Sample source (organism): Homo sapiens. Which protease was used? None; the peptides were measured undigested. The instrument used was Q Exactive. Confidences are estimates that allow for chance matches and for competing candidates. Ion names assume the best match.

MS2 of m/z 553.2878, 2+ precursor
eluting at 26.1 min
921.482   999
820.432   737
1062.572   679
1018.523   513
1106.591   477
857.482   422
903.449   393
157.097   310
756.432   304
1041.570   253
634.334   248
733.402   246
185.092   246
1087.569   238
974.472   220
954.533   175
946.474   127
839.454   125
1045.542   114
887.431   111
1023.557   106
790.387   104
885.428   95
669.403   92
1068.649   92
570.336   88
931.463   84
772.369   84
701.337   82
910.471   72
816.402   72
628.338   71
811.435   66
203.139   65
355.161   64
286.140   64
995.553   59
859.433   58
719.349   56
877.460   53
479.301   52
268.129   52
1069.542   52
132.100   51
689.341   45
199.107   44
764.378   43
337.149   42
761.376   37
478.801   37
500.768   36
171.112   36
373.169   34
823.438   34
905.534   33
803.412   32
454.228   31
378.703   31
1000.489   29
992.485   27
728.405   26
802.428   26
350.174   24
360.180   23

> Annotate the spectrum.
ion	m/z
y(1)	132.10
y(2)	203.14
y(3)	350.17
y(5)	634.33
y(6)	733.40
y(7)	820.43
y(8)	921.48
b(2)	185.09
b(3)	286.14
b(4)	373.17
b(6)	628.34
b(7)(2+)	378.70
b(9)	974.47
y(5)-CH4SO	570.34
y(6)-CH4SO	669.40
y(7)-CH4SO	756.43
y(7)-H2O	802.43
y(7)-NH3	803.41
y(8)-CH4SO	857.48
y(9)-CH4SO	954.53
y(9)-H2O(2+)	500.77
b(3)-H2O	268.13
b(4)-H2O	355.16
b(5)-H2O	454.23
b(8)-H2O	885.43
b(9)-CH4SO	910.47
a(2)	157.10
a(9)	946.47
internal PT-CO	171.11
internal PT	199.11

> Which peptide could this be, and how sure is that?
SPTSVRQM[Oxidation]AL [99%]

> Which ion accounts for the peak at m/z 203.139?
The annotation at m/z 203.139 is y(2), which stands for the last 2 residues (AL), charge 1+.

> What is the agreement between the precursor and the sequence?
Taking 553.2871 as the calculated m/z, the error equals +1.2 ppm.

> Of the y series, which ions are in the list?
y1, y2, y3, y5, y6, y7 and y8.